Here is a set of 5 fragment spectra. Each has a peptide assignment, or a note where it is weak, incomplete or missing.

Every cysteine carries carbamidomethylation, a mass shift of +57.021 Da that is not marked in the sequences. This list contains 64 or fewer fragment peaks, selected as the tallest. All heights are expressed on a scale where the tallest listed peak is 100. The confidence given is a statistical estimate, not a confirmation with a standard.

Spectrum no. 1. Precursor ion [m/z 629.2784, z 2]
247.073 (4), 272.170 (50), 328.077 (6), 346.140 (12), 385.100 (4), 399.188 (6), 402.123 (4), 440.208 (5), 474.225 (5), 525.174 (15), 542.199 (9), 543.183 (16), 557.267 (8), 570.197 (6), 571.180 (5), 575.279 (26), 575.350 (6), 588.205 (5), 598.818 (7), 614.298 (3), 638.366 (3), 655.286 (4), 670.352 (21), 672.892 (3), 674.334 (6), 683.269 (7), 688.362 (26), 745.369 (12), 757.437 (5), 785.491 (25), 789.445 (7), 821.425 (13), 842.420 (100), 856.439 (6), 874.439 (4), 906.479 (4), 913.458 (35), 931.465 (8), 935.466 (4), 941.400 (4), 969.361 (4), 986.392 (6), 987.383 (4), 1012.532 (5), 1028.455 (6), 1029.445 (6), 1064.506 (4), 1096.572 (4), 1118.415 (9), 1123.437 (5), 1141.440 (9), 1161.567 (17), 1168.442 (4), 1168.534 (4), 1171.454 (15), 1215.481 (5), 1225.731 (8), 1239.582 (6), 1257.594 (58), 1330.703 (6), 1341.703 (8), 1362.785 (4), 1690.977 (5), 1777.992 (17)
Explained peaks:
272.17 y2
474.23 y4
557.27 y5
670.35 y6
856.44 y7
913.46 y8
402.12 b4
588.21 b5
986.39 b9
328.08 b3-17
385.10 b4-17
570.20 b5-18
571.18 b5-17
683.27 b6-18
969.36 b9-17
399.19 int(LT(-18.01)SD)
Candidates:
1. DNDGWLT(-18.01)SDPR	0.30
2. none of these	0.70

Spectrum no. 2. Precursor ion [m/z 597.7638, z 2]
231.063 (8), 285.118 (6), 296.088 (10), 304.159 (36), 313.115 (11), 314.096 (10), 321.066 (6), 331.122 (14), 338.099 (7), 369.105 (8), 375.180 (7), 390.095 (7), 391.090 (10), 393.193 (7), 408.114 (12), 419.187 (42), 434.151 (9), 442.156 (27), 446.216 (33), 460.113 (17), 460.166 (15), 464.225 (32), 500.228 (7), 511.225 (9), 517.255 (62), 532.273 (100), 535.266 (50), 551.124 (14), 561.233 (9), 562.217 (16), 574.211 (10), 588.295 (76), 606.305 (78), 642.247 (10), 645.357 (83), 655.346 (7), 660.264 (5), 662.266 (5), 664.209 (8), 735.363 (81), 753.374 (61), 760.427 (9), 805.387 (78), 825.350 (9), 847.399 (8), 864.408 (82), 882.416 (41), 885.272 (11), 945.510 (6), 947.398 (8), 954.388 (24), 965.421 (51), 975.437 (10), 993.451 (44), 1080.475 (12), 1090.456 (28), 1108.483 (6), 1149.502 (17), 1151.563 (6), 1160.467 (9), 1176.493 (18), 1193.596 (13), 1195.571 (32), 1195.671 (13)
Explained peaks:
393.19 y3
464.23 y4
535.27 y5
606.31 y6
753.37 y7
882.42 y8
993.45 y9
1080.48 y10
313.12 b3
442.16 b4
660.26 b6
375.18 y3-18
446.22 y4-18
517.26 y5-18
588.30 y6-18
735.36 y7-18
864.41 y8-18
975.44 y9-18
296.09 b3-17
642.25 b6-18
285.12 a3
Candidates:
1. NSE(-18.01)EFAAAMSR	0.35
2. NSEEFAAAMS(-18.01)R	0.25
3. NSEE(-18.01)FAAAMSR	0.20
4. none of these	0.20
The fragments leave the site open.
Protein: Apolipoprotein B-100 (APOB, P04114)
Residues: 118-128

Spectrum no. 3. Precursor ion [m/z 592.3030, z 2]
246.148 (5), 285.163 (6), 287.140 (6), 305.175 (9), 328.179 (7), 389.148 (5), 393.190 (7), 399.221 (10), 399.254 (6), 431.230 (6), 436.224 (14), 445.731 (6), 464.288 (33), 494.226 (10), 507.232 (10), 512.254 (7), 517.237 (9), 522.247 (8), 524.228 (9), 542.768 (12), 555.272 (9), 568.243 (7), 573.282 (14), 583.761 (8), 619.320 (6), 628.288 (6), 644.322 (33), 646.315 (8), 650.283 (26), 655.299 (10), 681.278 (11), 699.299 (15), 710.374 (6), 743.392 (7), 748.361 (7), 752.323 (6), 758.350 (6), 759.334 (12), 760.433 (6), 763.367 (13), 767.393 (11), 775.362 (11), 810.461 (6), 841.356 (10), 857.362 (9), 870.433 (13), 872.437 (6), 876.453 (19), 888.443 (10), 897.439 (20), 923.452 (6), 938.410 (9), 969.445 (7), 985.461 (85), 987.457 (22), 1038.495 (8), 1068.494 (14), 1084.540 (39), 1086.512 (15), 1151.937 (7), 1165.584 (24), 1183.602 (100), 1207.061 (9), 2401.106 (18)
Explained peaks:
436.22 y4
573.28 y5
287.14 y5^2
644.32 y6
775.36 y7
888.44 y8
985.46 y9
1084.54 y10
542.77 y10^2
555.27 y5-18
870.43 y8-18
1183.60 parent
Candidates:
1. VVD(-18.01)LMAHMASK	0.85
2. none of these	0.15
PTMs: dehydration on D3
Molecular formula: C51H86N14O14S2
Monoisotopic mass: 1182.5889 Da
Precursor mass error: +2.1 ppm
Cleavages seen: 7 of 10
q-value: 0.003
Protein: Glyceraldehyde-3-phosphate dehydrogenase (GAPDH, P04406)
Residues: 324-334
Residues whose order the peaks leave open: M8-K11

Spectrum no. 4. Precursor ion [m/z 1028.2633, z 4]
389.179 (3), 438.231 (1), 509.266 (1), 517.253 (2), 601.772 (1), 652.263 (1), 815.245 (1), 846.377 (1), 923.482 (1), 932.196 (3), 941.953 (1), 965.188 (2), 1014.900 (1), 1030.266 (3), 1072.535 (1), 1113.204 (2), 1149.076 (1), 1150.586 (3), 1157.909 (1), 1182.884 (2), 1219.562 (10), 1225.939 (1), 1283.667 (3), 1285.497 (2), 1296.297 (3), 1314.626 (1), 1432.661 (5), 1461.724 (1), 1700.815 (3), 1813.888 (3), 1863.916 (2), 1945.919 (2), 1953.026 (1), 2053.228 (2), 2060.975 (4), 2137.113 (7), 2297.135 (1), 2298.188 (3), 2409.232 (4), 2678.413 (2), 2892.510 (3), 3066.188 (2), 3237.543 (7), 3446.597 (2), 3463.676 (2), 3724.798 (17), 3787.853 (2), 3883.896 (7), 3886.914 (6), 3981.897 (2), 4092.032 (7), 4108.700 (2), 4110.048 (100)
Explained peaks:
2137.11 y18
2297.14 y19
1149.08 y19^2
1283.67 y22^2
3787.85 y34
438.23 b4
509.27 b5
517.25 b10^2
1219.56 b12
1700.82 b17
1813.89 b18
601.77 b12-17^2
4110.05 parent
Candidates:
1. (+26.02)-KAPDAGGCLHADPDLGVLCPTGCQLQEALLQQERPIR	0.30
2. none of these	0.70

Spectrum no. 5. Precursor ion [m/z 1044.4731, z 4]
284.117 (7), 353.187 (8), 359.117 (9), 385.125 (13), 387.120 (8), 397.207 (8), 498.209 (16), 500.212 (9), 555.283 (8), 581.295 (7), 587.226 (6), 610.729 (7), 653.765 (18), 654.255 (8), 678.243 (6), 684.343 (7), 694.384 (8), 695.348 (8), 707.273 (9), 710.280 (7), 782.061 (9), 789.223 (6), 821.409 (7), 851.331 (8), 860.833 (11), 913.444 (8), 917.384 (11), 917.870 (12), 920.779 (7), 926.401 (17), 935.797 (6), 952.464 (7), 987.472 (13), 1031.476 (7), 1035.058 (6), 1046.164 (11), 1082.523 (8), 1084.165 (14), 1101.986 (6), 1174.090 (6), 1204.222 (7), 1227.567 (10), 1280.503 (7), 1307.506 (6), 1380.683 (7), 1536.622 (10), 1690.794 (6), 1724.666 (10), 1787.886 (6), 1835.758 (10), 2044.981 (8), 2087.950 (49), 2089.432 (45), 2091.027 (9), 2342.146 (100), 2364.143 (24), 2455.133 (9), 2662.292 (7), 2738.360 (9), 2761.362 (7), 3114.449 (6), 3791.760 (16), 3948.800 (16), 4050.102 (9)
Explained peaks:
581.30 y5
695.35 y6
1082.52 y9
1787.89 y15
987.47 y17^2
2044.98 y18
2342.15 y21
2738.36 y25
913.44 y25^3
385.13 b3
498.21 b4
926.40 b8
653.77 b11^2
860.83 b15^2
917.38 b16^2
710.28 b12-18^2
2087.95 parent^2
397.21 int(PADL)
555.28 int(PSLAAD)
Candidates:
1. SHCIAEVENDEMPADLPSLAADFVESKDVCKNYAEAK + a sodium ion in place of a proton (+21.982 Da) (site open)	0.40
2. none of these	0.60

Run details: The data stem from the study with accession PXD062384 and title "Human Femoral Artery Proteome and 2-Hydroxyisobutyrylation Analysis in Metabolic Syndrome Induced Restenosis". The sample under study is from Homo sapiens. The digestion used trypsin. The peptides were measured on timsTOF Pro. Fragments with a clear isotope pattern were recalculated as singly charged ions.